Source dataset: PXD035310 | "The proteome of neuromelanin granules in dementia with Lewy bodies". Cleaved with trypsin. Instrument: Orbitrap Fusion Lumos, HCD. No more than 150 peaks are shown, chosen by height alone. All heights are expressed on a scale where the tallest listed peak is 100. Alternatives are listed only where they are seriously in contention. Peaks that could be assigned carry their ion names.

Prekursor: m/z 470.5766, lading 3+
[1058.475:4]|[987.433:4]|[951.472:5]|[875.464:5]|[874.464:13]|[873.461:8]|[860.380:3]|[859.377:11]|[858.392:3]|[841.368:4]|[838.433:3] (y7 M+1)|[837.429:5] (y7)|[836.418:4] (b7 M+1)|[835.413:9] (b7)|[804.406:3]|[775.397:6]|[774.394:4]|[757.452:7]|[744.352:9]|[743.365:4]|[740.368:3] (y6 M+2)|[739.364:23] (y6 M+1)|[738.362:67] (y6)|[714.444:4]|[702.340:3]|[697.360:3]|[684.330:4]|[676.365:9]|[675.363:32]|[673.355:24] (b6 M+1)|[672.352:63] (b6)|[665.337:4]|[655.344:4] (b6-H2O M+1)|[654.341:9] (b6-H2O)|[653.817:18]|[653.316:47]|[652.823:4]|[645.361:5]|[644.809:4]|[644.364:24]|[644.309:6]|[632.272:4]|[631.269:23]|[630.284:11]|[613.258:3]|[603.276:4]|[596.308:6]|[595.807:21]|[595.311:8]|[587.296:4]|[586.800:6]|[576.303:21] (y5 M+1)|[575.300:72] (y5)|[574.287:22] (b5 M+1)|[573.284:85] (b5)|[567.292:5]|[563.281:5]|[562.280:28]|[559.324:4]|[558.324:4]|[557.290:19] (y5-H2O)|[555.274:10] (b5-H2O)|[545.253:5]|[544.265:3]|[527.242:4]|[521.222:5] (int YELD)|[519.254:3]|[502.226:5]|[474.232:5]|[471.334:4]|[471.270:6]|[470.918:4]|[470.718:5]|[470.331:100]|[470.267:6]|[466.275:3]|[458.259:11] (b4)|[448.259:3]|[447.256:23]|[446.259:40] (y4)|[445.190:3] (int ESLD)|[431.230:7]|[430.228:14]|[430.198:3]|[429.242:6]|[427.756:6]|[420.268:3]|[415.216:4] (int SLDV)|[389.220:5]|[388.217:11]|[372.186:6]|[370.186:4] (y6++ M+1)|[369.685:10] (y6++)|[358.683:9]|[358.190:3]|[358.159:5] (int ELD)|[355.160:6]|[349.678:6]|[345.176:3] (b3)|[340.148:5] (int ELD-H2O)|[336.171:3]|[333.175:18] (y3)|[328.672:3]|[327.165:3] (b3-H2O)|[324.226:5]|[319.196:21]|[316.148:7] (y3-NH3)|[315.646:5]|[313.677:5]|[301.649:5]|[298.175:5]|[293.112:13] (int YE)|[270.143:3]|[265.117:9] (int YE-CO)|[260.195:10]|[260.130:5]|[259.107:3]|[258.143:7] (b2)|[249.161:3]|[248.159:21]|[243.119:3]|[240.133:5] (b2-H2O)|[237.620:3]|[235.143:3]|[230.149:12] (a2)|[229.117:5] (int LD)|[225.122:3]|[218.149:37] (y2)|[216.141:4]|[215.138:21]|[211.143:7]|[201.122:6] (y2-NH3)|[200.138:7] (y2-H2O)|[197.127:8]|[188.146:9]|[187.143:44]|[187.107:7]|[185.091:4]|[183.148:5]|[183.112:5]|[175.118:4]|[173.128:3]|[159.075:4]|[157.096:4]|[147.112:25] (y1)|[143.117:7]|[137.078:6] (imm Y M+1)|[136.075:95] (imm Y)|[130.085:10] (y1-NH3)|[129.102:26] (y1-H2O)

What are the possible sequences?
KESLDVYELDAK
P(correct): 99%

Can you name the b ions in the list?
b2, b3, b4, b5, b6 and b7.

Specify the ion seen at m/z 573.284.
At m/z 573.284 the ion is b5, which denotes the first 5 residues (KESLD), charge 1+.

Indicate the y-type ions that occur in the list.
y1, y2, y3, y4, y5, y6 and y7.

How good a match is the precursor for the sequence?
The expected m/z is 470.5768, making the error -0.4 ppm.